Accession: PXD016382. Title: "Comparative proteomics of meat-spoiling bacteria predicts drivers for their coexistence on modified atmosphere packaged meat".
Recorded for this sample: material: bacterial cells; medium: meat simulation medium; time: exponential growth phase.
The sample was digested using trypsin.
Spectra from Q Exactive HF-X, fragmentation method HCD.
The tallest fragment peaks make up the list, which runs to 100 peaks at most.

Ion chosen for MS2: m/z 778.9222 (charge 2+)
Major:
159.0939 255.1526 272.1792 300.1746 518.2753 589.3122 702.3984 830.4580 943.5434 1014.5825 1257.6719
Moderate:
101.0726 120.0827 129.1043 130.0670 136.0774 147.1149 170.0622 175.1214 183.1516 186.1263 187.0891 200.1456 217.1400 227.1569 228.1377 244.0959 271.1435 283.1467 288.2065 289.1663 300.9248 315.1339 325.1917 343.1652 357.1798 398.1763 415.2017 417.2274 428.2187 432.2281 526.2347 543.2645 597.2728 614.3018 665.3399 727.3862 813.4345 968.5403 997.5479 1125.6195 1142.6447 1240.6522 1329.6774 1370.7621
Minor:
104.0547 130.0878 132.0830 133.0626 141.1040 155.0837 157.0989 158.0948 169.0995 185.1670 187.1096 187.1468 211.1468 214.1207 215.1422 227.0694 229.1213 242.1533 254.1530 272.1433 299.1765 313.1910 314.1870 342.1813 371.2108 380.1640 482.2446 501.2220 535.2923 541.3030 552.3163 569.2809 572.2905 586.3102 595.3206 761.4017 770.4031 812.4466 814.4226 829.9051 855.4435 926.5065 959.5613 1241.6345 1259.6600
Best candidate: WIDQALQLATQNR
Match confidence: 99%
Close rivals: none found
Theoretical neutral mass: 1555.8107 Da | Share of listed intensity explained: 68% | Precursor neutral mass: 1555.830 Da
Peak labels:
- 175.1214: y1
- 289.1663: y2
- 417.2274: y3
- 518.2753: y4
- 589.3122: y5
- 702.3984: y6
- 830.4580: y7
- 943.5434: y8
- 1014.5825: y9
- 1142.6447: y10
- 1257.6719: y11
- 1370.7621: y12
- 300.1746: b2
- 415.2017: b3
- 543.2645: b4
- 614.3018: b5
- 727.3862: b6
- 855.4435: b7
- 968.5403: b8
- 158.0948: y1-NH3
- 572.2905: y5-NH3
- 812.4466: y7-H2O
- 813.4345: y7-NH3
- 997.5479: y9-NH3
- 1125.6195: y10-NH3
- 1240.6522: y11-NH3
- 526.2347: b4-NH3
- 597.2728: b5-NH3
- 272.1792: a2
- 586.3102: a5
- 770.4031: parent-NH3²⁺
- 229.1213: int ID
- 242.1533: int LQ
- 244.0959: int DQ
- 313.1910: int QAL
- 315.1339: int DQA
- 357.1798: int IDQ
- 428.2187: int IDQA
- 101.0726: imm. Q
- 159.0939: imm. W